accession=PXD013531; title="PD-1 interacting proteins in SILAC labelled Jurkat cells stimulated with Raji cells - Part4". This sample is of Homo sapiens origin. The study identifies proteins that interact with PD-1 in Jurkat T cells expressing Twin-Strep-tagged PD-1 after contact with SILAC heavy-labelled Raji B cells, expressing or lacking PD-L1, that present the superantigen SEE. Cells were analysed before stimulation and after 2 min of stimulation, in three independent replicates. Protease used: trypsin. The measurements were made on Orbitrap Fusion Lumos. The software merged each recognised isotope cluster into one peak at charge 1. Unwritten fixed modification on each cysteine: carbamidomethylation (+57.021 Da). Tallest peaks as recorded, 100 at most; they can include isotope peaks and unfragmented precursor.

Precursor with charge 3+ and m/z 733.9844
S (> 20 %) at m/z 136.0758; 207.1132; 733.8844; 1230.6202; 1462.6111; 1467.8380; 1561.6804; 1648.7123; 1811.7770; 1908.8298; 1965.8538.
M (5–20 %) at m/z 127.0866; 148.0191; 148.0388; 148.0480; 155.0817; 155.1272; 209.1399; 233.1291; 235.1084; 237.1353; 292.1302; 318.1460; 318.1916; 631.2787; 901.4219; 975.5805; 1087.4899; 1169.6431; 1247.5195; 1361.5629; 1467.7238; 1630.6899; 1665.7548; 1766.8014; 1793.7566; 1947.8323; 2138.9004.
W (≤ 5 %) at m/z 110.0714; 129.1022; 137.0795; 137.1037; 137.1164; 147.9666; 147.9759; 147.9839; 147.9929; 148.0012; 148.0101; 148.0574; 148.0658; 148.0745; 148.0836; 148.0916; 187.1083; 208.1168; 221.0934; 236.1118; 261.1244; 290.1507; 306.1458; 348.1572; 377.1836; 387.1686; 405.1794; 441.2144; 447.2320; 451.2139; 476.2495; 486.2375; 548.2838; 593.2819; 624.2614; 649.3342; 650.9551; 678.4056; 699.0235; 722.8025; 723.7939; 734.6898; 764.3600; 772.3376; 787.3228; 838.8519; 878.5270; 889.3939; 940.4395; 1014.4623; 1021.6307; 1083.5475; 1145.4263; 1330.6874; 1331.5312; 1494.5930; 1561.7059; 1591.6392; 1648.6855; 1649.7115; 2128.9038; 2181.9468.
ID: AYGPYSVTNCGEHDTTEYK[+8.0142]
P(correct): 0.99
Modified residues: a heavy SILAC label on K19; Explained intensity: 70%; Cleavages seen: 17 of 18; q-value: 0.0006; Taxon: Homo sapiens
Identified fragments:
  1965.8538 y17
  1648.7123 y14
  1908.8298 y16
  1462.6111 y12
  1811.7770 y15
  207.1132 a2
  1561.6804 y13
  136.0758 Imm-Y
  1361.5629 y11
  1947.8323 y17-H2O
  318.1916 y2
  1630.6899 y14-H2O
  155.0817 int. GP
  1087.4899 y9
  235.1084 b2
  127.0866 int. GP-CO
  233.1291 int. PY-CO
  1247.5195 y10
  292.1302 b3
  1793.7566 y15-H2O
  901.4219 y7
  155.1272 y1
  318.1460 int. YGP
  649.3342 y5
  261.1244 int. PY
  764.3600 y6
  137.1164 y1-H2O
  1649.7115 y14 isotope
  2128.9038 y18
  208.1168 a2 isotope
  624.2614 y10(2+)
  348.1572 int. PYS
  548.2838 y4
  405.1794 int. GPYS
  447.2320 y3
  772.3376 y13-H2O(2+)
  110.0714 Imm-H
  722.8025 y12-H2O(2+)
  137.0795 Imm-Y isotope
  187.1083 int. SV
  451.2139 y7(2+)
  236.1118 b2 isotope
  221.0934 int. YG